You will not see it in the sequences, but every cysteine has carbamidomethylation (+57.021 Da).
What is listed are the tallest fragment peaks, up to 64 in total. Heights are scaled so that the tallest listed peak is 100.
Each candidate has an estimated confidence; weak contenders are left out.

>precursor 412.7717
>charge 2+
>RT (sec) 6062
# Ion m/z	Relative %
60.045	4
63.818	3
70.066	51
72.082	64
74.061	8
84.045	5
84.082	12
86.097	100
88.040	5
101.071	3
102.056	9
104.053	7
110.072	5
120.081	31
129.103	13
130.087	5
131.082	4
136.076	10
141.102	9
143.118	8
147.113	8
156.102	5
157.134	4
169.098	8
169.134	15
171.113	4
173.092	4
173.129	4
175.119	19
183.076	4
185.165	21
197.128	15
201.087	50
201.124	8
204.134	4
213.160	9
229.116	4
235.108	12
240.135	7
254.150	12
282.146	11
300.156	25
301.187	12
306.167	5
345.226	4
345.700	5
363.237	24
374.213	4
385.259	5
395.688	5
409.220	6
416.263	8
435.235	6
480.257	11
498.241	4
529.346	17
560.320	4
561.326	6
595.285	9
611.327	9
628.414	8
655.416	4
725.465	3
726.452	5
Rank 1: VPVIAAVR
P(correct): 99%
Competing matches: none
Explained intensity: 48%
Bonds covered: 6 of 7
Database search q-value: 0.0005
Observed mass: 823.529 Da
Peak annotations:
86.097 imm L/I
72.082 imm V
70.066 imm P
363.237 y7++
185.165 VI-CO internal
175.119 y1+
529.346 y5+
197.128 b2+
169.134 a2+
213.160 VI internal
416.263 y4+
628.414 y6+
143.118 AV-CO internal
345.226 y3+
171.113 AV internal
725.465 y7+

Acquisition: The sample: organism: Synechococcus; treatment: cyanophage infection. Cleavage enzyme: trypsin. Precursors were fragmented using HCD; instrument: Q Exactive.